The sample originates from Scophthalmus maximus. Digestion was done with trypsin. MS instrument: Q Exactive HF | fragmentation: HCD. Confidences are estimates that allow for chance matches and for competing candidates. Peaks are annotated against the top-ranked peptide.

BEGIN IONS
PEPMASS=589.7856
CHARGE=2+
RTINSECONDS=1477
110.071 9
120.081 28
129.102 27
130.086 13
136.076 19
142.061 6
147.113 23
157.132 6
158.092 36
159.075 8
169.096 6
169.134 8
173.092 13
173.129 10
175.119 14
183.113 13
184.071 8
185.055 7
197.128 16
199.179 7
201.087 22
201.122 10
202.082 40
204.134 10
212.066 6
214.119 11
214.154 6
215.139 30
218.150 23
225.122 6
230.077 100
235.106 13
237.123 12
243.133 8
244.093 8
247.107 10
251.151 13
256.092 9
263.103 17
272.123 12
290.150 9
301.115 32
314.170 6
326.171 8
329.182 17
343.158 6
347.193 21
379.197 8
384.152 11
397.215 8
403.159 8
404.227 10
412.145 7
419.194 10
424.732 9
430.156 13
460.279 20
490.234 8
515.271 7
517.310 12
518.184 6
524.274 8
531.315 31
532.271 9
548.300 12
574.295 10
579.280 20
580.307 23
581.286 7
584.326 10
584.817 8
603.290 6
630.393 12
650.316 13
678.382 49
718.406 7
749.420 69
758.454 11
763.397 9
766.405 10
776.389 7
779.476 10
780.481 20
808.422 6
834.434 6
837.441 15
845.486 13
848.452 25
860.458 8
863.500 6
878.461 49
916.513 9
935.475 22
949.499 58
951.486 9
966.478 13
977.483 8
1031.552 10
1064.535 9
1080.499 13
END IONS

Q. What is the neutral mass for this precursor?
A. With 1.00728 as the proton mass, (m/z − 1.00728) × 2 = 1177.557 Da.

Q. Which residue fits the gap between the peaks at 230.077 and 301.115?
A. They sit 71.038 apart, and that matches alanine (A) (residue mass 71.037).

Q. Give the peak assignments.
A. Imm-F = 120.081 | y(1)-H2O = 129.102 | y(1)-NH3 = 130.086 | y(1) = 147.113 | internal AE-CO = 173.092 | internal AE = 201.087 | y(2)-NH3 = 201.122 | a(2) = 202.082 | b(2)-H2O = 212.066 | internal IE-CO = 215.139 | y(2) = 218.150 | internal IE-H2O = 225.122 | b(2) = 230.077 | internal IE = 243.133 | internal AEA = 272.123 | internal AFA = 290.150 | b(3) = 301.115 | internal AIE = 314.170 | y(3)-H2O = 329.182 | y(3) = 347.193 | b(4)-H2O = 412.145 | internal AEAF = 419.194 | b(4) = 430.156 | y(4) = 460.279 | y(5) = 531.315 | y(6) = 678.382 | y(7) = 749.420 | y(8)-H2O = 860.458 | y(8) = 878.461 | y(9) = 949.499 | y(10) = 1064.535

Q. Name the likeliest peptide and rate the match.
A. [+57.0215]-GDAEAFAIEAK
Confidence: good

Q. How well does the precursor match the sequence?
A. The computed m/z is 589.7880; the error is therefore -4.1 ppm.